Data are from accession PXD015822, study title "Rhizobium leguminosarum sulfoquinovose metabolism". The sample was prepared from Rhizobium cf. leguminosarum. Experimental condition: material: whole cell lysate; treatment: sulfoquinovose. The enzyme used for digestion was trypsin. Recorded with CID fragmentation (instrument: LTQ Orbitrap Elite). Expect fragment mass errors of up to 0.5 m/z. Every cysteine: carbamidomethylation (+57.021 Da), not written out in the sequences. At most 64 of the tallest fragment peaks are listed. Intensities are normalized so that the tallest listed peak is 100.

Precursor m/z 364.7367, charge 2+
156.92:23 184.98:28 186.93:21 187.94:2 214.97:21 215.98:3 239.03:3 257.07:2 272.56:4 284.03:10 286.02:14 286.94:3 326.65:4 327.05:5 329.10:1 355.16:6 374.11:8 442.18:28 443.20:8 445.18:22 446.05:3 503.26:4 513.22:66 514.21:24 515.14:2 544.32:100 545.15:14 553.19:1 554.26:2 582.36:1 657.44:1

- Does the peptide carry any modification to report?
  Modifications to report: none.

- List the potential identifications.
  ALVAGGLK (confidence 0.98)

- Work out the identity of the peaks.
  374.11 y4 | 445.18 y5 | 544.32 y6 | 272.56 y6 2+ | 184.98 b2 | 284.03 b3 | 355.16 b4 | 582.36 b7 | 156.92 a2 | 327.05 a4 | 446.05 y5 iso1 | 545.15 y6 iso1